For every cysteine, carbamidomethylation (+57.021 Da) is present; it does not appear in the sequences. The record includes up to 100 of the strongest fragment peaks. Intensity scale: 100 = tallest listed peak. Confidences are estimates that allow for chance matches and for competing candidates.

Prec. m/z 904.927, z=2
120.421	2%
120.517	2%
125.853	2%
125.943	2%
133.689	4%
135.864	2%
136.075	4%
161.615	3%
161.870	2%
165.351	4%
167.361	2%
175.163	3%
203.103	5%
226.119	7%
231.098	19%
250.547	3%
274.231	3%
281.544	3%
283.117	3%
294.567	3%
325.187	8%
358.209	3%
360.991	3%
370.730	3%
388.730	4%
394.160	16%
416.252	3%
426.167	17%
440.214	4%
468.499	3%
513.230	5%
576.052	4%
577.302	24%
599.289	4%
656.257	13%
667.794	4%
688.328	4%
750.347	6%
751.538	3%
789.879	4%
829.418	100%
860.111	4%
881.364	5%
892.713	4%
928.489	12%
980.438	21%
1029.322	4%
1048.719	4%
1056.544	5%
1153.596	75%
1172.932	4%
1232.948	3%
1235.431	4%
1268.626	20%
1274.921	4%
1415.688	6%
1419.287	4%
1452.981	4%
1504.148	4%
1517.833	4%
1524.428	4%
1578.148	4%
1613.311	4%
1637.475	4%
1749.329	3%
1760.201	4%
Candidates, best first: {"TEYFDPQVPQTAEQR": "near certain"}
Mods: none
Molecular formula: C79H117N21O28
Organism: Dehalococcoides mccartyi
Measured neutral mass: 1807.839 Da
Order taken from the database: T1-E2, P9-R15
Ions assigned:
  136.075 immonium Y
  203.103 a2
  226.119 int. PQ
  231.098 b2
  325.187 int. PQV
  394.160 b3
  426.167 int. YFD
  440.214 int. DPQV
  577.302 y10^2+
  656.257 b5
  789.879 y13^2+
  829.418 y7
  881.364 b7
  928.489 y8
  980.438 b8
  1056.544 y9
  1153.596 y10
  1268.626 y11
  1415.688 y12

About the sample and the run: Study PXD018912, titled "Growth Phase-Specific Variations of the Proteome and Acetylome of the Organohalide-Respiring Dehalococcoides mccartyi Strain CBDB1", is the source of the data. Organism: Dehalococcoides mccartyi CBDB1. The sample was digested using trypsin.